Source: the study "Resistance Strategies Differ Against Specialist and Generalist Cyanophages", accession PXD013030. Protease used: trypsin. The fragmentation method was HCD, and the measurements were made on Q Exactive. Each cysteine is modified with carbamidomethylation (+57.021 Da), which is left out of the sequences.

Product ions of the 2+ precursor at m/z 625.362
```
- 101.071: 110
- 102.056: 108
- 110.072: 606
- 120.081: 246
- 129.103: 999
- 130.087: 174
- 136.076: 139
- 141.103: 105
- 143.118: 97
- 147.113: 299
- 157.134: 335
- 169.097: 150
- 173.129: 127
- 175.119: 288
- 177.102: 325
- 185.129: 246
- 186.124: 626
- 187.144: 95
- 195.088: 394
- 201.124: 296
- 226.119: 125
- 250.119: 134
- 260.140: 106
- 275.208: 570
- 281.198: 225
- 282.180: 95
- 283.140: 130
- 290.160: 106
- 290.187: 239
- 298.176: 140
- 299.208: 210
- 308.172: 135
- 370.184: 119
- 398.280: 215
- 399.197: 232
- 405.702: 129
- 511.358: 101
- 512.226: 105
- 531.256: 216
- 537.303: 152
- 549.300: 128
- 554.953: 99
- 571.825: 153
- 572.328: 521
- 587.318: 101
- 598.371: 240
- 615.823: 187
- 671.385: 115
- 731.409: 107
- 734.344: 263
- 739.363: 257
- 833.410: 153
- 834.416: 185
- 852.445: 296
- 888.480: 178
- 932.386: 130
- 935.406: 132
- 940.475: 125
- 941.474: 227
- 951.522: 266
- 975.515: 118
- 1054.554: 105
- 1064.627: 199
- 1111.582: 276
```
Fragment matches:
129.10: y1-H2O
186.12: b2
275.21: y2
147.11: y1
852.45: y7
951.52: y8
739.36: y6
120.08: imm F
281.20: b3-H2O
398.28: b4
299.21: b3
130.09: y1-NH3
537.30: y4
169.10: b2-NH3
370.18: y6 2+
975.52: b9
511.36: b5
282.18: b3-NH3
Sequence: GKLVLSDFN[+0.9840]KK [secure, 99%]
Chemical formula: C57H96N14O17
Bond coverage: 7 of 10
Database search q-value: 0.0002
Observed mass: 1248.709 Da
Stretches of unproven order: G1-K2, S6-D7, F8-N9